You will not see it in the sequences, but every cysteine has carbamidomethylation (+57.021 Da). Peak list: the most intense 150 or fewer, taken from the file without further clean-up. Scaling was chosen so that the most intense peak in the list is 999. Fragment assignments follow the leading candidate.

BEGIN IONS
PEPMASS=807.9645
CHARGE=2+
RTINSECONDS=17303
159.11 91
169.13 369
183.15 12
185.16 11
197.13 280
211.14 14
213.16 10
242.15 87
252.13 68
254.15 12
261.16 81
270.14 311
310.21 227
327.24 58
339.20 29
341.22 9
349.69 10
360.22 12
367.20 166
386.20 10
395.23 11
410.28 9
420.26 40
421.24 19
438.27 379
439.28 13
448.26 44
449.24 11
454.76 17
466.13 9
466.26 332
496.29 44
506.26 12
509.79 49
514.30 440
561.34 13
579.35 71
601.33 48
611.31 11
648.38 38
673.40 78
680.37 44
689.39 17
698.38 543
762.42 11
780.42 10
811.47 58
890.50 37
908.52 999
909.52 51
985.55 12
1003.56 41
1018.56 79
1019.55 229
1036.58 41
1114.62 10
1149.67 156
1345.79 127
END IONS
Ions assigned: 169.13 is internal PV-CO | 183.15 is internal PL-CO | 185.16 is internal VL-CO | 197.13 is internal PV | 211.14 is internal PL | 213.16 is internal VL | 242.15 is a2 | 252.13 is b2-H2O | 254.15 is internal PGV | 261.16 is y3 | 270.14 is b2 | 310.21 is internal PVL | 339.20 is a3 | 341.22 is internal VLQ | 349.69 is y8++ | 360.22 is y4 | 367.20 is b3 | 395.23 is internal PLPS | 438.27 is a4 | 439.28 is a4 iso1 | 448.26 is b4-H2O | 449.24 is b4-NH3 | 454.76 is y10++ | 466.26 is b4 | 509.79 is y11-H2O++ | 514.30 is y6 | 561.34 is b5-H2O | 579.35 is b5 | 601.33 is y7 | 673.40 is y14++ | 680.37 is y8-H2O | 689.39 is b6-H2O | 698.38 is y8 | 811.47 is y9 | 890.50 is y10-H2O | 908.52 is y10 | 909.52 is y10 iso1 | 1018.56 is y11-H2O | 1019.55 is y11-NH3 | 1036.58 is y11 | 1149.67 is y12 | 1345.79 is y14
Rank 1: (fo)-LQPVLQPLPSPGVGGK (0.80)
Measured neutral mass: 1613.914 Da

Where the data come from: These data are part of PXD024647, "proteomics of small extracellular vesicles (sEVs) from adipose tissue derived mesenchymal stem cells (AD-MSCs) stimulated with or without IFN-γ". Taxon: Homo sapiens. Cleavage enzyme: trypsin. Run on Q Exactive HF.